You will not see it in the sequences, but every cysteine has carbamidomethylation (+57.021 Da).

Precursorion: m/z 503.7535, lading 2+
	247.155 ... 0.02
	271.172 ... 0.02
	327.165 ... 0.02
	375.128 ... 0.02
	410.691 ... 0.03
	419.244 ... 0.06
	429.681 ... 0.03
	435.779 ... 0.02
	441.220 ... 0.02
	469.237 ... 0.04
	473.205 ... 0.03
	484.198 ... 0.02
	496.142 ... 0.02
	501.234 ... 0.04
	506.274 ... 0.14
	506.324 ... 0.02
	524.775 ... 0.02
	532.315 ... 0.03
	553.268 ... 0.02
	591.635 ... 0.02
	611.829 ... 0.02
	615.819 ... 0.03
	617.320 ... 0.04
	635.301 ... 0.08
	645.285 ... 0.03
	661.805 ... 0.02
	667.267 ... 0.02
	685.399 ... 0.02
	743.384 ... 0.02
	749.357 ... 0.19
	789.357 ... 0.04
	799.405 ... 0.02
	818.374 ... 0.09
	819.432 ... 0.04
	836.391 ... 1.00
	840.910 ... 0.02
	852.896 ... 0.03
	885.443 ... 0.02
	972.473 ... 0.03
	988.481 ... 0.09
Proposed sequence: GISNESMLR - 99%
Mods: none
Molecular formula: C40H71N13O15S
Precursor mass error: +1.1 ppm
Explained intensity: 63%
Bonds covered: 4 of 8
Measured neutral mass: 1005.492 Da
Matched peaks: 271.172 -> y2-17, 419.244 -> y3, 484.198 -> b5-17, 501.234 -> b5, 506.274 -> y4, 617.320 -> y5-18, 749.357 -> y6, 818.374 -> y7-18, 836.391 -> y7

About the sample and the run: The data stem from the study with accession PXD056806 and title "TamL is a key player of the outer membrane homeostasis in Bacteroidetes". The sample under study is from Flavobacterium johnsoniae. Sample conditions: medium: CYE medium. Protease for the digest: trypsin. Acquisition instrument: timsTOF Pro.